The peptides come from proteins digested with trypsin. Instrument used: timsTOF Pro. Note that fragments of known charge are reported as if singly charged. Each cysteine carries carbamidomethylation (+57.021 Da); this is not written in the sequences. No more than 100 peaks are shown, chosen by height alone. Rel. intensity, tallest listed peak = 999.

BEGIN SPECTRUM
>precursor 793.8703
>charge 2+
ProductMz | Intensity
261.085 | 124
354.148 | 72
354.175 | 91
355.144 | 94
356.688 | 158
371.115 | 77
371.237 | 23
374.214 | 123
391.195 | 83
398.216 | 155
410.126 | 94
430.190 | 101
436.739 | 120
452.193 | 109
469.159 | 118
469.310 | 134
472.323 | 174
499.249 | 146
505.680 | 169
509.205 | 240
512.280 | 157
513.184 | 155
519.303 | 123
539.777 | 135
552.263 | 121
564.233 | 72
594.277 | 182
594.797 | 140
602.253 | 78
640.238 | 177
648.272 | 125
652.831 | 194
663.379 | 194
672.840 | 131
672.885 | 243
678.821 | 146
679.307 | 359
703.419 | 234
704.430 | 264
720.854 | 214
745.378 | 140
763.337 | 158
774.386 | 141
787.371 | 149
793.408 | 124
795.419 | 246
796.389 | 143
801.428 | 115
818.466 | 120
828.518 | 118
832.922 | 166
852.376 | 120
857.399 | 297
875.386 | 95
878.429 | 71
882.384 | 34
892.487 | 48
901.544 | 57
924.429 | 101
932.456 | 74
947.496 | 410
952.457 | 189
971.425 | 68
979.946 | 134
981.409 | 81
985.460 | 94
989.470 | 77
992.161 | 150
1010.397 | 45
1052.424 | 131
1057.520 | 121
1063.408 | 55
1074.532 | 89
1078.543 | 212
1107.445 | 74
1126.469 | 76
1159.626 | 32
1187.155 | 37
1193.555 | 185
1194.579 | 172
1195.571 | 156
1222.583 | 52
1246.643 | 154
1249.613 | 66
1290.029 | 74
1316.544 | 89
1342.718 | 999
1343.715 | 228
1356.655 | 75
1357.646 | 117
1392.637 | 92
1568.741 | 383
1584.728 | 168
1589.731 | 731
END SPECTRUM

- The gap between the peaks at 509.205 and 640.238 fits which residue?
  For a gap of 131.033, the match is methionine (M), with residue mass 131.040.

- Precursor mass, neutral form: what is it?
  Neutral mass = 2 × (m/z − 1.00728) = 1585.726 Da.

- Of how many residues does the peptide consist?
  The peptide has 13 residues.

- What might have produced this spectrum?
  MVYDMEN[Deamidated]GKFPVR, 98%

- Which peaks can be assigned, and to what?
  371.24 = y3, 703.42 = y6, 818.47 = y7, 947.50 = y8, 1078.54 = y9, 539.78 = y9^2, 1193.56 = y10, 678.82 = y11^2, 509.21 = b4, 640.24 = b5, 801.43 = y7-17, 1052.42 = b9-17, 648.27 = b11-18^2

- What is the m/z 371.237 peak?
  The peak at m/z 371.237 is assigned to y3, which represents the last 3 residues (PVR), charge 1+.

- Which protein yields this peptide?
  Nicastrin (Ncstn, P57716), residues 342 to 354.

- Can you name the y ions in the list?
  y3, y6, y7, y8, y9, y10 and y11.